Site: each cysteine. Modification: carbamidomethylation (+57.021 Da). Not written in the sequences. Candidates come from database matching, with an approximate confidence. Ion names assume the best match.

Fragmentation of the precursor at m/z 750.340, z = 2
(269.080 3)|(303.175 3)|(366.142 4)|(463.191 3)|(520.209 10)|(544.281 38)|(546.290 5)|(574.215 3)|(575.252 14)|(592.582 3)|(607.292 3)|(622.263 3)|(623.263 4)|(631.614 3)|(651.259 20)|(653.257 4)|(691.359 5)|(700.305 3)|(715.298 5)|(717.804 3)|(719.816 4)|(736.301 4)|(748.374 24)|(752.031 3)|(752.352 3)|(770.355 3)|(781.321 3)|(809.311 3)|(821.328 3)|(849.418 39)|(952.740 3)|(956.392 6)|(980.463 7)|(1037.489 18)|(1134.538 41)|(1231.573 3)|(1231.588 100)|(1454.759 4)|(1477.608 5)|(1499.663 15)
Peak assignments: 303.175 (y3) | 366.142 (b5) | 463.191 (b6) | 520.209 (b7) | 544.281 (y6) | 607.292 (y13-H2O^2) | 623.263 (a8) | 651.259 (b8) | 691.359 (y7) | 748.374 (y8) | 809.311 (b10) | 849.418 (y9) | 956.392 (b11) | 980.463 (y10) | 1037.489 (y11) | 1134.538 (y12) | 1231.588 (y13) | 1499.663 (precursor)
Candidate peptides:
1) GD[Dehydrated]GGPPGMTGFP[Oxidation]GAAGR (very weak, 35%)

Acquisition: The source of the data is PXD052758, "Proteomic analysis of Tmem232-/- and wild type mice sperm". Organism: Mus musculus. Conditions of this sample: material: sperm from caudal epididymis; time: 8 weeks old; multiplexed genotypes: Tmem232 knockout and wild type. Protease: trypsin. Note that the instrument was timsTOF Pro. Fragments with a clear isotope pattern were recalculated as singly charged ions.